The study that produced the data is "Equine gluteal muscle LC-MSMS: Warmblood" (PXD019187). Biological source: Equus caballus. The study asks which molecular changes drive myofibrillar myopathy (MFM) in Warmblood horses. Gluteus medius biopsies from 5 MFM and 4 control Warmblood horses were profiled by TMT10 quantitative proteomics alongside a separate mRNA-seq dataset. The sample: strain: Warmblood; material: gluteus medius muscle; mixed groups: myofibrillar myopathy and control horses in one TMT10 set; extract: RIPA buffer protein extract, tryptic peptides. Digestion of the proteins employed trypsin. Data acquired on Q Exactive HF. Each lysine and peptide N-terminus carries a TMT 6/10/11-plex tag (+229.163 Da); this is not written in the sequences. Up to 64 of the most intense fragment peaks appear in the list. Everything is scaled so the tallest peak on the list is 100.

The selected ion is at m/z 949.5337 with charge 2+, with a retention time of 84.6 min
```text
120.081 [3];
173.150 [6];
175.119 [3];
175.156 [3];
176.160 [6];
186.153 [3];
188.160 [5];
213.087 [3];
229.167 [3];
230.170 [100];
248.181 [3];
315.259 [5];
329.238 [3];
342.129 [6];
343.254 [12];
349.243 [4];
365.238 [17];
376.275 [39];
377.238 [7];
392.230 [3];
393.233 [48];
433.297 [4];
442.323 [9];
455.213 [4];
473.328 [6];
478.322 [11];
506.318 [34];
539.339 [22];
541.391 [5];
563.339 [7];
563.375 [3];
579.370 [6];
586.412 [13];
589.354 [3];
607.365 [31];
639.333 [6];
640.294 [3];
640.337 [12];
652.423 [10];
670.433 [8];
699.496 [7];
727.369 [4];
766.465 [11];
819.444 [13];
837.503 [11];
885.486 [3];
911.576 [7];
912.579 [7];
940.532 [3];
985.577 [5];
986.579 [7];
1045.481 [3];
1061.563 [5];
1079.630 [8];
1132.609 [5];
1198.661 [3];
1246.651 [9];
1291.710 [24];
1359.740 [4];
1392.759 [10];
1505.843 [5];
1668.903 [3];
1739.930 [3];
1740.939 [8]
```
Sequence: YITPDELANLYK (confident, 99%)
Elemental formula: C83[13C]8H142N16[15N]2O25
Theoretical neutral mass: 1897.0603 Da
Cleavages seen: 9 of 11
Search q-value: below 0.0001
Ions assigned:
213.087  PD internal
230.170  intact tag
342.129  PDE internal
365.238  a1
376.275  y1
393.233  b1
455.213  PDEL internal
478.322  a2
506.318  b2
539.339  y2
579.370  a3
589.354  b3-H2O
607.365  b3
640.294  PDELAN internal
652.423  y3
766.465  y4
819.444  b5
837.503  y5
940.532  prec-H2O++
1061.563  b7
1079.630  y7
1132.609  b8
1246.651  b9
1291.710  y9
1359.740  b10
1392.759  y10
1505.843  y11
Probably co-isolated: LVVEISDPDLPLK [z=2] - b2 442.323, b3 541.391, y3 586.412, b4 670.433, y4 699.496, y6 911.576, b7 985.577